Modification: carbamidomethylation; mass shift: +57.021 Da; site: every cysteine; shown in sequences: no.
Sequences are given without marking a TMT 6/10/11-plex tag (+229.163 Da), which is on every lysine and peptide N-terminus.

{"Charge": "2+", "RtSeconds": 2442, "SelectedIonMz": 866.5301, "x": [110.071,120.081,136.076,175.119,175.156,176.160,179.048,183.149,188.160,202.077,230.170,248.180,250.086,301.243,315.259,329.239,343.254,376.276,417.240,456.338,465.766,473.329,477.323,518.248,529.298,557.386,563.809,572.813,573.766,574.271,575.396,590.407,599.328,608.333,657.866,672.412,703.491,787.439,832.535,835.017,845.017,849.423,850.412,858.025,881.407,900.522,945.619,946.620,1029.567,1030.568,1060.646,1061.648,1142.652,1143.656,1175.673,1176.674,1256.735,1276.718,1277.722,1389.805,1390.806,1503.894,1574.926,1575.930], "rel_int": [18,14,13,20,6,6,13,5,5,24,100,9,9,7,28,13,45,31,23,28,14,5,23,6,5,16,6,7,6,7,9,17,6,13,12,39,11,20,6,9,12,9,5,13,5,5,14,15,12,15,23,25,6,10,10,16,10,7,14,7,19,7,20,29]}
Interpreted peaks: 376.28 -> y1 +K, 477.32 -> y2 +T, 590.41 -> y3 +L, 703.49 -> y4 +I, 832.54 -> y5 +E, 945.62 -> y6 +I, 1060.65 -> y7 +D, 1175.67 -> y8 +N(+0.98), 1276.72 -> y9 +T, 1389.81 -> y10 +L, 343.25 -> b1 +I, 456.34 -> b2 +L, 557.39 -> b3 +T, 672.41 -> b4 +N(+0.98), 787.44 -> b5 +D, 900.52 -> b6 +I, 1029.57 -> b7 +E, 1142.65 -> b8 +I, 315.26 -> a1, 230.17 -> whole tag, 946.62 -> y6 iso1, 1030.57 -> b7 iso1, 1061.65 -> y7 iso1
ID: ILTN(+0.98)DIEILTK
Probability: 0.99
Other candidates: -
Modified residues: deamidation on N4
Calculated monoisotopic mass: 1731.0435 Da
Explained intensity: 52%
Precursor neutral mass: 1731.046 Da

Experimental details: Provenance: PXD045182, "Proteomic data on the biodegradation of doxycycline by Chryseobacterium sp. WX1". organism=Chryseobacterium sp. P567. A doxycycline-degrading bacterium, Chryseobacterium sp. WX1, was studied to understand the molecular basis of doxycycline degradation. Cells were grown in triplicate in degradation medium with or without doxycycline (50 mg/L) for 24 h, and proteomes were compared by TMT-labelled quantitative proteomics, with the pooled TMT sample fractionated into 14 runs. Sample conditions: strain: WX1; material: cells; time: 24 h; medium: doxycycline degradation medium. Digestion was done with trypsin. Fragmentation: HCD; instrument: Orbitrap Exploris 480.